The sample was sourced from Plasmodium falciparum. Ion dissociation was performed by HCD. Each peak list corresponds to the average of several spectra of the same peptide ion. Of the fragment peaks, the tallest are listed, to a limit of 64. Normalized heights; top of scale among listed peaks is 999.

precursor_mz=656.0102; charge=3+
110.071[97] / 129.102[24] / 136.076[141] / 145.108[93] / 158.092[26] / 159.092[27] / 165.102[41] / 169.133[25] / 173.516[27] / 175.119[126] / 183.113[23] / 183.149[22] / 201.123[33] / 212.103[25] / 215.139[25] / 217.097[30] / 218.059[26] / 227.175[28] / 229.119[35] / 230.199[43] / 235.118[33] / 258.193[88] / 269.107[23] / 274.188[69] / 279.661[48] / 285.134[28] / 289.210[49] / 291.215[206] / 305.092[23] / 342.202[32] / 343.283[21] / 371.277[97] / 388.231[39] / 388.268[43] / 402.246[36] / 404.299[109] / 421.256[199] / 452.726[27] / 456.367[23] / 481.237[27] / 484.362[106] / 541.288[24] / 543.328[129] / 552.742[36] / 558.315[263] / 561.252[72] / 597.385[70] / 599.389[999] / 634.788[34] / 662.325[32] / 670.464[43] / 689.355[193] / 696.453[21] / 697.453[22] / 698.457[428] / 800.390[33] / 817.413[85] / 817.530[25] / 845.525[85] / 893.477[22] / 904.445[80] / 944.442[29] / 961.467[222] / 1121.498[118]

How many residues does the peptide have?
15 residues.

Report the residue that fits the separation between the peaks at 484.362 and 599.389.
A residue mass of 115.027, that of aspartate (D), matches the observed gap of 115.027.

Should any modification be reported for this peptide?
Yes. Modification entry: an iTRAQ 4-plex tag on the N-terminus and carbamidomethylation on C7.

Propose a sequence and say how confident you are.
[+144.1021]-LILDVFC[+57.0215]GSQMHFVR
Est. probability: 0.99

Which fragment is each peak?
110.071 -> imm(H) | 145.108 -> tag ion | 158.092 -> y1-NH3 | 175.119 -> y1 | 201.123 -> internal-LD-CO | 218.059 -> internal-C[+57.0215]G | 227.175 -> internal-IL | 229.119 -> internal-LD | 230.199 -> a1 | 258.193 -> b1 | 269.107 -> internal-MH | 274.188 -> y2 | 279.661 -> y4++ | 285.134 -> internal-HF | 305.092 -> internal-C[+57.0215]GS | 342.202 -> internal-ILD | 343.283 -> a2 | 371.277 -> b2 | 421.256 -> y3 | 452.726 -> y7++ | 456.367 -> a3 | 481.237 -> y8++ | 484.362 -> b3 | 541.288 -> y4-NH3 | 552.742 -> y9-NH3++ | 558.315 -> y4 | 561.252 -> y9++ | 599.389 -> b4 | 634.788 -> y10++ | 670.464 -> a5 | 689.355 -> y5 | 698.457 -> b5 | 800.390 -> y6-NH3 | 817.413 -> y6 | 817.530 -> a6 | 845.525 -> b6 | 904.445 -> y7 | 944.442 -> y8-NH3 | 961.467 -> y8 | 1121.498 -> y9

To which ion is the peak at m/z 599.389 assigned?
The ion b4 gives the peak at m/z 599.389; it corresponds to the first 4 residues (LILD), charge 1+.

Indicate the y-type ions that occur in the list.
y1, y2, y3, y4, y5, y6, y7, y8, y9 and y10.